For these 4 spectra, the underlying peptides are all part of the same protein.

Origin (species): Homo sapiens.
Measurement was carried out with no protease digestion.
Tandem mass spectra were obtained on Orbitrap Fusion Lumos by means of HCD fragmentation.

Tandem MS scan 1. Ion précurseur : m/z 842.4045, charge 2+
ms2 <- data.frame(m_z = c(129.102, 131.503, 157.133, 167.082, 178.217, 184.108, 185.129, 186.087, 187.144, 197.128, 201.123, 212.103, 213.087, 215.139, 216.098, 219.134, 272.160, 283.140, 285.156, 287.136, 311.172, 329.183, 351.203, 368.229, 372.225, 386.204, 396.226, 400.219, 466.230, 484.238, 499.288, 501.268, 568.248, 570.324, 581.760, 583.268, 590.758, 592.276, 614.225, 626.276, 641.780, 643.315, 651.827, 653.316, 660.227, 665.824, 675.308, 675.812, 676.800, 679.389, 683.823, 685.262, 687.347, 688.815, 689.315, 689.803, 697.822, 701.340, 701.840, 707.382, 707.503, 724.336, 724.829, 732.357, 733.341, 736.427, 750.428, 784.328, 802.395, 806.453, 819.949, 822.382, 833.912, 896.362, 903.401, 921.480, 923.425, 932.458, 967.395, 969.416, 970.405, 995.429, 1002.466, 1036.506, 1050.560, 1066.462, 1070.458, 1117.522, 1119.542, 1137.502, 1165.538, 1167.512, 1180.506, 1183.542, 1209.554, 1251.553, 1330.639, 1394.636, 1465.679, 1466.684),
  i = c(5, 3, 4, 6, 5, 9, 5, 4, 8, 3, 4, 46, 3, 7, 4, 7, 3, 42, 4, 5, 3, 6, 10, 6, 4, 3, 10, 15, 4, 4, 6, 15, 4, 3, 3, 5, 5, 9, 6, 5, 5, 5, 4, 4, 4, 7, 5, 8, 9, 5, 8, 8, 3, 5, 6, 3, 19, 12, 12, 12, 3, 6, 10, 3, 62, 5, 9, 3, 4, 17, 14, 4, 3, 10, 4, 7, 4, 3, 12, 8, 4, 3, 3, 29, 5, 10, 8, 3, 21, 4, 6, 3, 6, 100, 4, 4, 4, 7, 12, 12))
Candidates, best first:
1. LTNAVAHVDDM[Oxidation]PNALS (almost certain)
Peak identities: {"AL-CO internal": 157.13, "PN-CO internal": 184.11, "AL internal": 185.13, "NA internal": 186.09, "a_2": 187.14, "b_2-H2O": 197.13, "y_2-H2O": 201.12, "PN internal": 212.10, "b_2": 215.14, "TN internal": 216.10, "y_2": 219.13, "y_3-H2O": 272.16, "PNA internal": 283.14, "NAV internal": 285.16, "TNA internal": 287.14, "b_3-H2O": 311.17, "b_3": 329.18, "a_4": 372.23, "y_4-H2O": 386.20, "PNAL internal": 396.23, "b_4": 400.22, "y_5-NH3": 484.24, "b_5": 499.29, "y_5": 501.27, "b_6": 570.32, "b_11-H2O²⁺": 583.27, "b_11²⁺": 592.28, "a_7": 679.39, "b_13-H2O²⁺": 688.82, "b_13-NH3²⁺": 689.32, "b_13²⁺": 697.82, "b_7": 707.38, "b_14-H2O²⁺": 724.34, "b_14-NH3²⁺": 724.83, "b_14²⁺": 733.34, "b_8": 806.45, "b_9": 921.48, "b_10": 1036.51, "b_11-CH4SO": 1119.54, "b_11-H2O": 1165.54, "y_11-H2O": 1167.51, "b_11": 1183.54, "b_13-CH4SO": 1330.64, "b_13": 1394.64, "b_14": 1465.68, "b_14 iso1": 1466.68}

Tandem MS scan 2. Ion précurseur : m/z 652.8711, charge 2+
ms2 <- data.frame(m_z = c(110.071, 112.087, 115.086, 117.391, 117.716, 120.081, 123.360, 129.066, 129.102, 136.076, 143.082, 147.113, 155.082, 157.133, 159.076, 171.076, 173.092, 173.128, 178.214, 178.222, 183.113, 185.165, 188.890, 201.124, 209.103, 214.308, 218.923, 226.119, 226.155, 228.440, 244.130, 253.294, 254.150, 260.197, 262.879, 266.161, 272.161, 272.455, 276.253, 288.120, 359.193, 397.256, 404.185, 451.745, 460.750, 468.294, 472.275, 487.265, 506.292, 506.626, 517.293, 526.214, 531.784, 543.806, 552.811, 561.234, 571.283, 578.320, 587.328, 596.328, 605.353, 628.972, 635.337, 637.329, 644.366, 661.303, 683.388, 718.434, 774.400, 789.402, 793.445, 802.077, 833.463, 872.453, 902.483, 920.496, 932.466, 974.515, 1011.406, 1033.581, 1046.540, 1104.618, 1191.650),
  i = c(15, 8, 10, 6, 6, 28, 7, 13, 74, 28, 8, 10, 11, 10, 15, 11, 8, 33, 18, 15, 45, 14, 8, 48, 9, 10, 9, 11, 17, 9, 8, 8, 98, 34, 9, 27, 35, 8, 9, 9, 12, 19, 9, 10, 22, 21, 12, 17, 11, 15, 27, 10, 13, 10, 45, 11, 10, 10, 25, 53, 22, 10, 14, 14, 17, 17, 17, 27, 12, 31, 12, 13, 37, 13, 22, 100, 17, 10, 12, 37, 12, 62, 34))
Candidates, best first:
1. LSALSDLHAHKL (almost certain)
Peak identities: {"imm(H)": 110.07, "SA internal": 159.08, "a_2": 173.13, "b_2-H2O": 183.11, "b_2": 201.12, "HA internal": 209.10, "b_3-H2O": 254.15, "y_2": 260.20, "HK internal": 266.16, "b_3": 272.16, "SALS internal": 359.19, "y_3": 397.26, "y_8-H2O²⁺": 451.75, "y_8²⁺": 460.75, "y_4": 468.29, "b_5": 472.28, "y_9²⁺": 517.29, "y_10-H2O²⁺": 543.81, "y_10²⁺": 552.81, "b_11-H2O²⁺": 578.32, "b_11²⁺": 587.33, "y_11²⁺": 596.33, "y_5": 605.35, "y_6": 718.43, "y_7": 833.46, "y_8-H2O": 902.48, "y_8": 920.50, "y_9": 1033.58, "y_10": 1104.62, "y_11": 1191.65}

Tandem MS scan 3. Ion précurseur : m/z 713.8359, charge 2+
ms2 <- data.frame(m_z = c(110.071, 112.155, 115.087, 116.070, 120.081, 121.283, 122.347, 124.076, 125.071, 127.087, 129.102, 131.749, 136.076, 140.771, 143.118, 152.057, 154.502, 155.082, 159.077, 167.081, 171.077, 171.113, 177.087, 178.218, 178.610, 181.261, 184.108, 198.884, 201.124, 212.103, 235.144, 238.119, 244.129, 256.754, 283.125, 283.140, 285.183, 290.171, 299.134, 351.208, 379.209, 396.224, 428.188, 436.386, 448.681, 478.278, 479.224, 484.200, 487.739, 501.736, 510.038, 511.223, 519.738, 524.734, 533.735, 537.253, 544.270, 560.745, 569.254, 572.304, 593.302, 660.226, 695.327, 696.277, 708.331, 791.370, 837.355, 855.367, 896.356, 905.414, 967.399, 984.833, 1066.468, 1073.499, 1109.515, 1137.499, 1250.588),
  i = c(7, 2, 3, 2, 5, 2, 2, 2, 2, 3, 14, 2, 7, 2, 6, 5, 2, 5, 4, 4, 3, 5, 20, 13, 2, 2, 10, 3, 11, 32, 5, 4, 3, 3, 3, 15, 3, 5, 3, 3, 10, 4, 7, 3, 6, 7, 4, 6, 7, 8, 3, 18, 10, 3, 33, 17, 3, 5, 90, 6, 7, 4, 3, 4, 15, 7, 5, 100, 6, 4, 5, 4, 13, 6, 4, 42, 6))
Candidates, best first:
1. AVAHVDDM[Oxidation]PNALSA (almost certain)
Peak identities: {"imm(H)": 110.07, "a_2": 143.12, "y_2-H2O": 159.08, "b_2": 171.11, "y_2": 177.09, "PN-CO internal": 184.11, "LS internal": 201.12, "PN internal": 212.10, "PNA internal": 283.14, "y_3": 290.17, "b_4": 379.21, "PNAL internal": 396.22, "b_8²⁺": 428.19, "b_5": 478.28, "b_10-H2O²⁺": 524.73, "b_10²⁺": 533.74, "b_11-NH3²⁺": 560.75, "b_11²⁺": 569.25, "y_6": 572.30, "b_6": 593.30, "b_7": 708.33, "b_8-CH4SO": 791.37, "b_8-H2O": 837.36, "b_8": 855.37, "b_10": 1066.47, "b_11-CH4SO": 1073.50, "b_11": 1137.50, "b_12": 1250.59}

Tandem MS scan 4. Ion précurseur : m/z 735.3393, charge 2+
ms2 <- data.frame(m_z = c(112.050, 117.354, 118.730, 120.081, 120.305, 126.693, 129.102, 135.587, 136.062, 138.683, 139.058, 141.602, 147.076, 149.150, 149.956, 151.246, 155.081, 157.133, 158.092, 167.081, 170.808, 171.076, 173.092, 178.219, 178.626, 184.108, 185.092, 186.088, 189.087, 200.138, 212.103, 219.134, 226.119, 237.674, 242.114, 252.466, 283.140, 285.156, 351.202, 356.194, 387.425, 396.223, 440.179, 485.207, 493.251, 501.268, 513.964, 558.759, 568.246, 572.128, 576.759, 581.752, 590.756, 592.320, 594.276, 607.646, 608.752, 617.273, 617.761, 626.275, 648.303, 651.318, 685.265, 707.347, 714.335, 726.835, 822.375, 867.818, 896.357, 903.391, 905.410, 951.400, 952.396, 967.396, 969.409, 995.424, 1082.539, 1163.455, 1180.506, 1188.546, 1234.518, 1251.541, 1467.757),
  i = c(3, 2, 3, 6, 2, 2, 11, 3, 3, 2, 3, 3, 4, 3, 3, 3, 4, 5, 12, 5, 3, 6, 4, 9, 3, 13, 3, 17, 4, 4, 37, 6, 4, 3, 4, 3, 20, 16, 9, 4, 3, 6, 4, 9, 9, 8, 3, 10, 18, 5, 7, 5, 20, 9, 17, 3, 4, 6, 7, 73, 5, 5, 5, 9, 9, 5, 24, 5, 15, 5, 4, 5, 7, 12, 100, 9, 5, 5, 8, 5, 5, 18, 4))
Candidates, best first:
1. NAVAHVDDM[Oxidation]PNALS (almost certain)
Peak identities: {"a_2": 158.09, "PN-CO internal": 184.11, "b_2": 186.09, "PN internal": 212.10, "y_2": 219.13, "PNA internal": 283.14, "b_3": 285.16, "b_4": 356.19, "PNAL internal": 396.22, "b_9²⁺": 485.21, "b_5": 493.25, "y_5": 501.27, "b_11-H2O²⁺": 581.75, "b_11²⁺": 590.76, "b_6": 592.32, "b_12-H2O²⁺": 617.27, "b_12-NH3²⁺": 617.76, "b_12²⁺": 626.28, "y_6": 648.30, "b_7": 707.35, "b_8": 822.38, "b_9-CH4SO": 905.41, "b_9-H2O": 951.40, "b_9": 969.41, "b_11": 1180.51, "b_12-NH3": 1234.52, "b_12": 1251.54}

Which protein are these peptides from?
Hemoglobin subunit alpha (HBA1, P69905).

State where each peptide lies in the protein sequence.
LTNAVAHVDDMPNALS (67-82), NAVAHVDDMPNALS (69-82), AVAHVDDMPNALSA (70-83), LSALSDLHAHKL (81-92).

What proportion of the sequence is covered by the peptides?
Sequence coverage: 26/142 residues, 18%.